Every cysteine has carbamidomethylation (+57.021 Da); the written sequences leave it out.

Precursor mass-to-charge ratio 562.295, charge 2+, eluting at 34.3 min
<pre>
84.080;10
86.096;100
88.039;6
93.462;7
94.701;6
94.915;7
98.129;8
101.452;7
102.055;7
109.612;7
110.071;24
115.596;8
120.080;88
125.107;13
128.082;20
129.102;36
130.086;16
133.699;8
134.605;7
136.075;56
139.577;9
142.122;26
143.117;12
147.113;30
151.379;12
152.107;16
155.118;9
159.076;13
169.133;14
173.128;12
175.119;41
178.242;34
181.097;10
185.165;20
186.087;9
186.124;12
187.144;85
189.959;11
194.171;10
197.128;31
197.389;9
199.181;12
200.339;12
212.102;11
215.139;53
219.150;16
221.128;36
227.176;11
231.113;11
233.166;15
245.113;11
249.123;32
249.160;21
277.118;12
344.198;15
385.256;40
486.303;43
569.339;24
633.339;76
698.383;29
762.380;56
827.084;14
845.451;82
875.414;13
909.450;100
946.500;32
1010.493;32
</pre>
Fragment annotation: y(1) = 175.119 | y(3) = 385.256 | y(4) = 486.303 | y(5) = 633.339 | y(6) = 762.380 | y(7) = 909.450 | y(8) = 1010.493 | b(2) = 215.139 | y(5)-CH4SO = 569.339 | y(6)-CH4SO = 698.383 | y(7)-CH4SO = 845.451 | y(8)-CH4SO = 946.500 | b(2)-H2O = 197.128 | b(3)-H2O = 344.198 | a(2) = 187.144 | int(TF-CO) = 221.128 | int(TF-H2O) = 231.113 | int(TF) = 249.123 | int(FE) = 277.118 | imm(L/I) = 86.096 | imm(E) = 102.055 | imm(F) = 120.080
Putative peptide: LTFEM(+15.99)TPIR (high)
Modifications: oxidation on M5
Intensity explained: 61%
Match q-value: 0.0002
Measured neutral mass: 1122.575 Da
Residues whose order the peaks leave open: P7-I8

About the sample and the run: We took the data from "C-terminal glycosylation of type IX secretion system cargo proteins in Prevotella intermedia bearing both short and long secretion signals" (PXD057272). Taxon: Prevotella intermedia ATCC 25611 = DSM 20706. Conditions of this sample: strain: ATCC 25611; medium: brain-heart infusion and tryptic soy broth with hemin, vitamin K and cysteine; time: 24 h growth. For digestion, trypsin was used. Which instrument? Orbitrap Fusion Lumos.